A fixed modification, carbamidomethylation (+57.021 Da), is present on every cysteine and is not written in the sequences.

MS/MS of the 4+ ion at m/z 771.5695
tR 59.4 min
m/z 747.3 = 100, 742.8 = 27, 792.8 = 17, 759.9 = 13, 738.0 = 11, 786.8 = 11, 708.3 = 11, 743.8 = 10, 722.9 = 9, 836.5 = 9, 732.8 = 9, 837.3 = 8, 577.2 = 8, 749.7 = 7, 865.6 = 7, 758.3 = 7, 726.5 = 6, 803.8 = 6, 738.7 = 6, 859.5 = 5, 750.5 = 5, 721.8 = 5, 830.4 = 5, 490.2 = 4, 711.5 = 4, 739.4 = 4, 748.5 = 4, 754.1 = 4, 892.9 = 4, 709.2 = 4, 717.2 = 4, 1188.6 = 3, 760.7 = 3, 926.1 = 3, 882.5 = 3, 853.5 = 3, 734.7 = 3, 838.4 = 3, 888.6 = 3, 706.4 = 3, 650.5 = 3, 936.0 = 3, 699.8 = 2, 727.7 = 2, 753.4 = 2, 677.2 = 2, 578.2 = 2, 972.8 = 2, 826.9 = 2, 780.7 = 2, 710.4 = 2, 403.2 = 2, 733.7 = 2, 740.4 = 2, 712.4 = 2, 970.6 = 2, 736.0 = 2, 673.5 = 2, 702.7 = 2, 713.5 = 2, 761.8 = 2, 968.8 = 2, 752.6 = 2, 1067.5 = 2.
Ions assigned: precursor-H3PO4^4 at 747.3 | b23^3 at 792.8 | y6 at 708.3 | b24^3 at 836.5 | y5 at 577.2 | y4 at 490.2 | y6 M+1 at 709.2 | b23^2 at 1188.6 | y14^2 at 734.7 | y5 M+1 at 578.2 | y3 at 403.2
Candidate sequences:
* T(ph)PEGRAS(ph)PALGSGHHDGSGDSLEMSSLDR (confidence 30%)
* TPEGRAS(ph)PALGSGHHDGS(ph)GDSLEMSSLDR (confidence 15%)
* TPEGRAS(ph)PALGSGHHDGSGDS(ph)LEMSSLDR (confidence 15%)
* T(ph)PEGRASPALGSGHHDGS(ph)GDSLEMSSLDR (confidence 10%)
* something unlisted (confidence 30%)
The doubt is over which residue is modified.

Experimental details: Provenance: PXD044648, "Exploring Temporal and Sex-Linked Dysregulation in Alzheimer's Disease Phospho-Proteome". Species sampled: Mus musculus. Experimental condition: material: hippocampus; time: 9 months of age; extract: TiO2-enriched phosphopeptides. The protease here was trypsin. Peptides were fragmented with CID and the spectra were recorded on LTQ Orbitrap Elite. Fragments were measured at unit resolution, so match them within 0.5 m/z.